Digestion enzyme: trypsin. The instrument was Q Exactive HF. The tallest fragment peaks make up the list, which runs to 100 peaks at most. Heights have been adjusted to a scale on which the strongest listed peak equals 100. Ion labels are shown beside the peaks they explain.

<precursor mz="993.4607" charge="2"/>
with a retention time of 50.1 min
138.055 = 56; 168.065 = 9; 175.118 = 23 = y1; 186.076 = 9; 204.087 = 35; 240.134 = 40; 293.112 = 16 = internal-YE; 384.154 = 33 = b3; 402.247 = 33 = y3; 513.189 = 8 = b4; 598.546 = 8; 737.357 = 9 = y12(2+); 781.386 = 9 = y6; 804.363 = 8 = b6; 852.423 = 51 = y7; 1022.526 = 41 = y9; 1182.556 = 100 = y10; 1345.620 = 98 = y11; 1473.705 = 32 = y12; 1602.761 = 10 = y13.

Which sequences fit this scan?
GYYEKYC(cam)GIAYTDQVR, secure, 99%

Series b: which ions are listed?
b3, b4 and b6.

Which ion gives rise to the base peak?
m/z 1182.556: y10, the last 10 residues (CGIAYTDQVR), charge 1+.

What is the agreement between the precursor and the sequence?
Error in ppm: +4.0 (calculated m/z 993.4567).